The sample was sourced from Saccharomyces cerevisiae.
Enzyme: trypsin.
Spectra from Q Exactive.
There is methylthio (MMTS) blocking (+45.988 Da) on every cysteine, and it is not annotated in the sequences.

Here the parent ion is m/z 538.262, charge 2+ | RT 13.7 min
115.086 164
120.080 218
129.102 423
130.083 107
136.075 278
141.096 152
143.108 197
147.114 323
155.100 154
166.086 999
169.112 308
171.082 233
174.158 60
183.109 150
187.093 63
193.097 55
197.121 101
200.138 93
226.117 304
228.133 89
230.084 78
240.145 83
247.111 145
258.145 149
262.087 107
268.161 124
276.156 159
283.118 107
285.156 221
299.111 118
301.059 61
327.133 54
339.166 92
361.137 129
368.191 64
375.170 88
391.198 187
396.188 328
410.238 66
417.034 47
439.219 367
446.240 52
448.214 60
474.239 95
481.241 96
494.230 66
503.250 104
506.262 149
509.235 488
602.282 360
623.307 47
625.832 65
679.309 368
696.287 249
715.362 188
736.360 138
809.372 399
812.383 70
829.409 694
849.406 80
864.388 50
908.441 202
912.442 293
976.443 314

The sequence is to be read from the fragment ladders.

Precursor m/z = 538.262, charge = 2+, neutral mass = 1074.509 Da.

y series, read from the C-terminus, beginning at water plus a proton (19.018):
y1 147.114: +128.096 = K
y2 276.156: +129.042 = E
y3 439.219: +163.063 = Y
y4 602.282: +163.063 = Y
y5 715.362: +113.080 = L/I
y6 829.409: +114.047 = N
y7 976.443: +147.034 = M(+15.99)
Whole peptide (MH+) minus the last y ion: 99.07 = V

b series (read from the N-terminus; start 1.007, a proton):
b2 247.111: +246.104 = maybe M(+15.99) + V; order not shown
b4 474.239: +227.128 = maybe A + R, or L/I + N, or Q + V; order not shown

This spectrum was matched to VM[+15.9949]NLYYEK, which has a computed mass of 1074.506 Da. The steps do not tell L from I, so the letters chosen there are not shown by the ladders.

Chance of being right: 99%
Labelled peaks: y1-18 129.102 | Imm-Y 136.075 | y1 147.114 | b2 247.111 | y2-18 258.145 | y2 276.156 | internal M[+15.9949]NL 375.170 | internal NLY 391.198 | b4-64 410.238 | y3 439.219 | b4 474.239 | precursor-64^2+ 506.262 | y4 602.282 | y5 715.362 | y6-17 812.383 | y6 829.409 | y7-64 912.442 | y7 976.443